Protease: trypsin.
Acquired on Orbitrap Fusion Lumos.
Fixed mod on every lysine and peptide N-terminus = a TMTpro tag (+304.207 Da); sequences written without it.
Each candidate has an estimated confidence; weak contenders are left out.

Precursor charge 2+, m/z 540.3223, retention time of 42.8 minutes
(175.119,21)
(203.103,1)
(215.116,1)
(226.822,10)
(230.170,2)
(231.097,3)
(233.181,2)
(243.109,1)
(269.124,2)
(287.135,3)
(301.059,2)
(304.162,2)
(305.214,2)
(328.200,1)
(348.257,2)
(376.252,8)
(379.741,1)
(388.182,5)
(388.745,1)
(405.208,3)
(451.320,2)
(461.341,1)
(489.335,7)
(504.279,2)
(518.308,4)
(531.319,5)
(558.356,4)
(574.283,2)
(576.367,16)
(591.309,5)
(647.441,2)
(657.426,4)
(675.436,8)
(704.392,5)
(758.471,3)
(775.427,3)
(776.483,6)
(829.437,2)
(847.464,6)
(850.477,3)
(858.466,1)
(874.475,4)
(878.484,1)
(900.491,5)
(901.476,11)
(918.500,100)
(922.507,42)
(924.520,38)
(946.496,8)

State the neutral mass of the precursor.
1078.630 Da, where the mass equals 2 times (m/z − 1.00728).

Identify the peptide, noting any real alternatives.
AISVTER
Reliability: almost certain
Close rivals: none

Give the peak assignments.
[(175.119, "y1"), (287.135, "y2-NH3"), (304.162, "y2"), (305.214, "intact tag"), (348.257, "a1"), (376.252, "b1"), (388.182, "y3-NH3"), (405.208, "y3"), (461.341, "a2"), (489.335, "b2"), (504.279, "y4"), (531.319, "precursor-H2O 2+"), (558.356, "b3-H2O"), (574.283, "y5-NH3"), (576.367, "b3"), (591.309, "y5"), (647.441, "a4"), (657.426, "b4-H2O"), (675.436, "b4"), (704.392, "y6"), (758.471, "b5-H2O"), (776.483, "b5")]

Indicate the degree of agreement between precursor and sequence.
Since the calculated m/z is 540.3226, the error works out to -0.6 ppm.